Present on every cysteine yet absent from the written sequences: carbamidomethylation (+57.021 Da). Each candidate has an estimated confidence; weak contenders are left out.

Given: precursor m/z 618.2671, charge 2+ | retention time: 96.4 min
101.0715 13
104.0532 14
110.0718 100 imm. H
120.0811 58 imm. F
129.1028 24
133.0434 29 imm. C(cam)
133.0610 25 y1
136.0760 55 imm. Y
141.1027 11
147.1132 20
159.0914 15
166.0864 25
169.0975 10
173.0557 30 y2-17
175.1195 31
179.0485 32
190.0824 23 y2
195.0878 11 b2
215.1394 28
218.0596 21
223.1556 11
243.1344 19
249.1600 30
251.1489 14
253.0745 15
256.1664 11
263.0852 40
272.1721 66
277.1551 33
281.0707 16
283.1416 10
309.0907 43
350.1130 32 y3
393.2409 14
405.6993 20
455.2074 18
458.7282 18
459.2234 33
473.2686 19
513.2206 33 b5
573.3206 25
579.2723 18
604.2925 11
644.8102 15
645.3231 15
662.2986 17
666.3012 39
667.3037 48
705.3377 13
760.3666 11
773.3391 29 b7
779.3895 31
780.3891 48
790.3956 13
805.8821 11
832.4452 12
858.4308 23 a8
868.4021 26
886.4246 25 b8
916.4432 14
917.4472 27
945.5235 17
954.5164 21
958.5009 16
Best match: GHGNFPYLCGN
Confidence in the match: almost certain, 99%
PTMs: only the fixed ones | Chemical formula: C54H74N16O16S | Calculated mass: 1234.5189 Da | Precursor mass error: +0.6 ppm

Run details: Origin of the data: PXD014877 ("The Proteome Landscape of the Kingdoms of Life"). Experimental condition: organism: Gallus gallus; fraction: high-pH fraction 7. The digesting enzyme was trypsin. Mass spectrometer: Q Exactive. Fragmentation method: HCD.